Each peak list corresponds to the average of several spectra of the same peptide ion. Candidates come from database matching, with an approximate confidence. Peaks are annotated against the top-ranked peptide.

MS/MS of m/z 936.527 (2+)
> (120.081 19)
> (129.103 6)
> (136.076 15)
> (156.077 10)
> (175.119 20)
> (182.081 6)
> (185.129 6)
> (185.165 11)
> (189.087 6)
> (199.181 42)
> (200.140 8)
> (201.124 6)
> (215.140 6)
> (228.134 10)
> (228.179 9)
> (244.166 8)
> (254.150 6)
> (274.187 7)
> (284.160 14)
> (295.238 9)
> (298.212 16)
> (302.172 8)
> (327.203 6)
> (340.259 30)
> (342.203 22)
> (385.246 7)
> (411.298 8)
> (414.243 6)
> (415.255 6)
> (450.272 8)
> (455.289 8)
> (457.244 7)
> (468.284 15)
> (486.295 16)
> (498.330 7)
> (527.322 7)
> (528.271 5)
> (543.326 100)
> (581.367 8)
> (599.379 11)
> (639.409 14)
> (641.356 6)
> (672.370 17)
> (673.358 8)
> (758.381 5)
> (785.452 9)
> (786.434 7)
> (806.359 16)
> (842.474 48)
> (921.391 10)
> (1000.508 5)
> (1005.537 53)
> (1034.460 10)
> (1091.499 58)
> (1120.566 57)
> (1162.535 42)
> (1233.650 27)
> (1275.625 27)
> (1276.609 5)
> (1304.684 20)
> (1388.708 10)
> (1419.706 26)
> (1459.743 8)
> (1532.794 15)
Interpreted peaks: 175.119 y1, 543.326 y5, 672.370 y6, 785.452 y7, 842.474 y8, 1005.537 y9, 1120.566 y10, 1233.650 y11, 1304.684 y12, 1419.706 y13, 1532.794 y14, 340.259 b3, 639.409 b6, 758.381 y14-17(2+), 199.181 a2, 185.129 int(AI), 215.140 int(TL), 342.203 int(ILD), 455.289 int(LILD), 136.076 imm. Y
Suggested sequence: LLILDAIDYGLEPGTLR - 0.99
Modified residues: none | Molecular formula: C86H142N20O26 | Share of listed intensity explained: 52% | Source protein: Hydrogenase 1 maturation protease (hyaD, P19930)

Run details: Derived from Escherichia coli. These are HCD spectra.